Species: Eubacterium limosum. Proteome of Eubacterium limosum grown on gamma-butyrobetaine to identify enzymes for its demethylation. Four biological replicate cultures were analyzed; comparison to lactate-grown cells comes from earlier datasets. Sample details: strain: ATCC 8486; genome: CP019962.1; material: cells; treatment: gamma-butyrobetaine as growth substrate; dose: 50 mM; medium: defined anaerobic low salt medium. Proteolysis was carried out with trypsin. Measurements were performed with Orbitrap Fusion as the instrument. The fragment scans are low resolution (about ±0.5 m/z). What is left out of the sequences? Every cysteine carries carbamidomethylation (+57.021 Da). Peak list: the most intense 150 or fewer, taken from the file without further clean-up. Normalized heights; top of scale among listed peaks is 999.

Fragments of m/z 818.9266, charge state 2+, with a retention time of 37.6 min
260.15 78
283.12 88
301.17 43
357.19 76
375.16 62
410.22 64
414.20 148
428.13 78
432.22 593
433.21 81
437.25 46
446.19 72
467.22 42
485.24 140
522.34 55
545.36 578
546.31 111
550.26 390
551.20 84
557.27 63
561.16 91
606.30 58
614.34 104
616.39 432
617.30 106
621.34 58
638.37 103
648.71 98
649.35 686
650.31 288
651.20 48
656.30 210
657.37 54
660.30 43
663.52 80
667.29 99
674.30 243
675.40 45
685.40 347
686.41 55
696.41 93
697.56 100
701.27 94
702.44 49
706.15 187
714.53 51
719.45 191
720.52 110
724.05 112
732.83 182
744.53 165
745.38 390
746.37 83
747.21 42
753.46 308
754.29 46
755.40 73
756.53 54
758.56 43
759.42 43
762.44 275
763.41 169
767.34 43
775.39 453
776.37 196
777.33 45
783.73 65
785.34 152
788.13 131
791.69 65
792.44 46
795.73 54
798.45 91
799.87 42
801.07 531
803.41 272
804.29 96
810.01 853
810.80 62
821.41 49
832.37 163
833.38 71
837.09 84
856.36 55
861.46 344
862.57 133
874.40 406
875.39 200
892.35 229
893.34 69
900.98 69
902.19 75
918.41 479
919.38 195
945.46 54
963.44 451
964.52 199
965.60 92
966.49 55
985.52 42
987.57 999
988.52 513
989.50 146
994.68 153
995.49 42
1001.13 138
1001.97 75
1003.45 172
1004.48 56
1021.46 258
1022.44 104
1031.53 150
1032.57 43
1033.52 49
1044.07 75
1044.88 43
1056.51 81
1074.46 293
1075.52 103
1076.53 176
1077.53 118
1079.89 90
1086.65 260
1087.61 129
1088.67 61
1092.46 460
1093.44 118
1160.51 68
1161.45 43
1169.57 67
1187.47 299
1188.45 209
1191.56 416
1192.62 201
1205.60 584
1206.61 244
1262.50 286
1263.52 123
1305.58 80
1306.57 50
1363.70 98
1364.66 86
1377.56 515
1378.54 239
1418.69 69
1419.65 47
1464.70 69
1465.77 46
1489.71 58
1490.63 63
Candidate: TATTADLFAEALGDKL (0.99)
Elemental formula: C72H117N17O26; Monoisotopic mass: 1635.8356 Da; Explained intensity: 48%; Cleavages seen: 12 of 15; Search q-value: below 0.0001; Protein: DUF4355 domain-containing protein (B2M23_00020, A0AAC9W1N4); Residues: 149-164; Observed mass: 1635.839 Da; Residues whose order the peaks leave open: T1-A2, T4-A5, G13-D14
Annotated peaks: 260.15 [y2+]; 414.20 [y4-H2O+]; 428.13 [b5-H2O+]; 432.22 [y4+]; 433.21 [y4+ isotope]; 446.19 [b5+]; 545.36 [y5+]; 546.31 [y5+ isotope]; 561.16 [b6+]; 616.39 [y6+]; 617.30 [y6+ isotope]; 656.30 [b7-H2O+]; 657.37 [b7-H2O+ isotope]; 674.30 [b7+]; 675.40 [b7+ isotope]; 732.83 [y14++]; 745.38 [y7+]; 746.37 [y7+ isotope]; 753.46 [b15++]; 803.41 [b8-H2O+]; 804.29 [b8-H2O+ isotope]; 810.01 [precursor-H2O++]; 821.41 [b8+]; 874.40 [b9-H2O+]; 875.39 [b9-H2O+ isotope]; 892.35 [b9+]; 893.34 [b9+ isotope]; 945.46 [y9-H2O+]; 963.44 [y9+]; 964.52 [y9+ isotope]; 1003.45 [b10-H2O+]; 1004.48 [b10-H2O+ isotope]; 1021.46 [b10+]; 1022.44 [b10+ isotope]; 1074.46 [b11-H2O+]; 1075.52 [b11-H2O+ isotope]; 1076.53 [y10+]; 1077.53 [y10+ isotope]; 1092.46 [b11+]; 1093.44 [b11+ isotope]; 1187.47 [b12-H2O+]; 1188.45 [b12-H2O+ isotope]; 1191.56 [y11+]; 1192.62 [y11+ isotope]; 1205.60 [b12+]; 1206.61 [b12+ isotope]; 1262.50 [b13+ or y12+]; 1363.70 [y13+]; 1364.66 [y13+ isotope]; 1377.56 [b14+]; 1378.54 [b14+ isotope]; 1464.70 [y14+]; 1465.77 [y14+ isotope]